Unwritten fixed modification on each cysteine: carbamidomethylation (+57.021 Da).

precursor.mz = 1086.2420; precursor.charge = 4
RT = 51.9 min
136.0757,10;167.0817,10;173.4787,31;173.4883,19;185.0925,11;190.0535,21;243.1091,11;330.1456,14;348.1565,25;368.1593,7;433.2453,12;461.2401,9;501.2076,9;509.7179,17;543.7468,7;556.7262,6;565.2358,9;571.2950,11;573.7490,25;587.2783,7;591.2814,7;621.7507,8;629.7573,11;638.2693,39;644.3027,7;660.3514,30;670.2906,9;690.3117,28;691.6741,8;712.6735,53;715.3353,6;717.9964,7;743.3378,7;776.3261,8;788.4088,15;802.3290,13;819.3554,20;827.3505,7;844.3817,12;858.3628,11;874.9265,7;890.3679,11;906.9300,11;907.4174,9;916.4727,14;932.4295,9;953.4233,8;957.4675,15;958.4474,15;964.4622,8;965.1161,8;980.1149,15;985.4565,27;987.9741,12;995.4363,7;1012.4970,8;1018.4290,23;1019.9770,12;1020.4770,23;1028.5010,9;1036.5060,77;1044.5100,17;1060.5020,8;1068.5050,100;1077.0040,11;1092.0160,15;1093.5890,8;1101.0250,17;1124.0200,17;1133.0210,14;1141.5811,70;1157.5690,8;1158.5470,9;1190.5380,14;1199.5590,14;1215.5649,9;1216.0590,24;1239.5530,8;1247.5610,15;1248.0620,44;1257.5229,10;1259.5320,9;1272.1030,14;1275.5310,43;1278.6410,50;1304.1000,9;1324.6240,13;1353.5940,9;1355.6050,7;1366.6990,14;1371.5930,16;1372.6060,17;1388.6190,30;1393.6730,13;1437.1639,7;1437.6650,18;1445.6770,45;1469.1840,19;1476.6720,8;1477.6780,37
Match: [Acetyl]-M[Oxidation]NQTDKNQQEIPSYLNDEPPEGSM[Oxidation]KDHPQQQPGMLSR
P(correct): 0.99
Other contenders: none close
Mods: acetylation on the N-terminus, oxidation on M1 and oxidation on M24
Elemental formula: C179H281N53O67S3
Theoretical neutral mass: 4340.9372 Da
Explained intensity: 72%
Backbone bonds with an ion: 21 of 36
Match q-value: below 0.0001
Taxon: Homo sapiens
Measured neutral mass: 4340.939 Da
Annotation:
ion	m/z
imm(Y)	136.0757
int. PS-H2O	167.0817
int. PS	185.0925
b1	190.0535
int. NQ	243.1091
int. PSY-H2O	330.1456
int. PSY	348.1565
b3-CH4SO	368.1593
int. IPSY	461.2401
b8-NH3++	501.2076
b8++	509.7179
b9-NH3++	565.2358
y10++	571.2950
b9++	573.7490
b10-NH3++	629.7573
b10++	638.2693
y6	660.3514
int. PSYLND	690.3117
y19+++	712.6735
b12++	743.3378
b6	776.3261
y7	788.4088
y16-CH4SO++	874.9265
b7	890.3679
y16++	906.9300
y8	916.4727
y26+++	985.4565
y18-CH4SO++	987.9741
b8	1018.4290
y18++	1019.9770
y18++ 13C	1020.4770
y19-CH4SO++	1036.5060
y19++	1068.5050
y20-CH4SO++	1101.0250
y20-H2O++	1124.0200
y20++	1133.0210
y10	1141.5811
y21-CH4SO++	1158.5470
y21++	1190.5380
y22-CH4SO++	1215.5649
y22-CH4SO++ 13C	1216.0590
y22++	1247.5610
y22++ 13C	1248.0620
b10-H2O	1257.5229
y23-CH4SO++	1272.1030
b10	1275.5310
y11	1278.6410
y23++	1304.1000
b11-CH4SO	1324.6240
b11-NH3	1371.5930
b11-NH3 13C	1372.6060
b11	1388.6190
y12	1393.6730
y26-CH4SO++	1445.6770
y26++	1477.6780

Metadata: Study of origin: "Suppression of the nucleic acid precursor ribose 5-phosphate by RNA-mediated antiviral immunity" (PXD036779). Sample: Homo sapiens. Recorded for this sample: strain: HEK293 (PKR suppressed); material: cells; time: 48 h after transfection; extract: GFP-Trap pull-down, tryptic digest. Proteins were subjected to digestion with trypsin. Tandem mass spectra were obtained on Orbitrap Fusion.